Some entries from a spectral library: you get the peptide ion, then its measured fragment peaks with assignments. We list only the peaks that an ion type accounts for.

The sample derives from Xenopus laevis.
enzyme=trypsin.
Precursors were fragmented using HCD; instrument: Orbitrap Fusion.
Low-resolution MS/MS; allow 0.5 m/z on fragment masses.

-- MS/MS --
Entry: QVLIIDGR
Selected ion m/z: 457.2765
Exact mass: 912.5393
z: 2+
m/z intensity annotation
175.08 0.33 y(1)+
210.07 0.30 b(2)-H2O+
228.09 0.26 b(2)+
232.14 0.89 y(2)+
323.15 0.16 b(3)-H2O+
341.14 0.08 b(3)+
347.11 0.18 y(3)+
448.44 0.28 prec-H2O++
460.16 0.55 y(4)+
461.20 0.19 y(4)+ M+1
573.19 0.44 y(5)+
686.38 1.00 y(6)+
687.37 0.49 y(6)+ M+1
785.34 0.08 y(7)+
786.41 0.04 y(7)+ M+1
Chance of being right: 99%